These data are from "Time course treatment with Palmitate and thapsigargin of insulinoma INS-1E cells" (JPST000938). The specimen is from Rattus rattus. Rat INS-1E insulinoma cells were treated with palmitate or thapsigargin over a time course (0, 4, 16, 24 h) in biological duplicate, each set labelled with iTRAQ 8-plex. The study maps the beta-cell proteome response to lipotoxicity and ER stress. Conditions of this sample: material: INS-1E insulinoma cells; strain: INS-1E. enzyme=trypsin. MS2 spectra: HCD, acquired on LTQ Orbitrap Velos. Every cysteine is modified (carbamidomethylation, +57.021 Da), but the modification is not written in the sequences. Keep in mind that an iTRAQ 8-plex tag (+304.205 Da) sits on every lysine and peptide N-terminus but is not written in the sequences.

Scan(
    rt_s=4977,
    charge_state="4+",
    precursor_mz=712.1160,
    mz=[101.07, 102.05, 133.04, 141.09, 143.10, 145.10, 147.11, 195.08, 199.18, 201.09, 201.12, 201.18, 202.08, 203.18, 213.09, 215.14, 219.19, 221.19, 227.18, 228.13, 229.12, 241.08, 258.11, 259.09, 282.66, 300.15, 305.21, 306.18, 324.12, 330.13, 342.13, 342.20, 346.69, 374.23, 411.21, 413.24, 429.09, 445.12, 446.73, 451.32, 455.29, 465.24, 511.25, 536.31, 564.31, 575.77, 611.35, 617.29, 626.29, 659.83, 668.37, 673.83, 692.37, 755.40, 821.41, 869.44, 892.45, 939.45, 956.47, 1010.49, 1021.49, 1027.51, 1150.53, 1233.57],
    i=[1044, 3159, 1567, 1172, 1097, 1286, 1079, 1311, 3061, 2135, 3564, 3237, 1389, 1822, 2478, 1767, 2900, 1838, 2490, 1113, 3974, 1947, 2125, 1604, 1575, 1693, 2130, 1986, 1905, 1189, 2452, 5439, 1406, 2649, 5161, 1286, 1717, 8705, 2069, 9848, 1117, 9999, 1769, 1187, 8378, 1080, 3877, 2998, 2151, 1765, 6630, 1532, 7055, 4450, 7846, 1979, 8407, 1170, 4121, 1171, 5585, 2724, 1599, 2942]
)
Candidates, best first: {"CVQEAEETLLIDIASNSGCK": 0.99}
Modifications: only the fixed ones; Formula: C105[13C]14H201N31[15N]2O42S2; Calculated monoisotopic mass: 2844.4459 Da; Share of listed intensity explained: 70%; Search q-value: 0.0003; Neutral mass: 2844.435 Da
Fragment assignments: 101.07 [Q immonium], 102.05 [E immonium], 133.04 [C(cam) immonium], 199.18 [internal LL-CO], 201.09 [internal EA], 201.12 [internal ID-CO], 202.08 [internal SN], 215.14 [internal TL], 227.18 [internal LL], 228.13 [internal VQ], 229.12 [internal ID], 241.08 [internal EE-H2O], 258.11 [internal QE], 259.09 [internal EE], 300.15 [internal DIA], 305.21 [cleaved tag], 306.18 [y2²⁺], 330.13 [internal EAE], 342.20 [internal LID], 413.24 [internal IDIA], 451.32 [y1], 455.29 [internal LLID], 465.24 [b1], 536.31 [a2], 564.31 [b2], 611.35 [y2], 668.37 [y3], 692.37 [b3], 755.40 [y4], 821.41 [b4], 869.44 [y5], 892.45 [b5], 939.45 [y6-NH3], 956.47 [y6], 1010.49 [y7-NH3], 1021.49 [b6], 1027.51 [y7], 1150.53 [b7], 1233.57 [b8-H2O]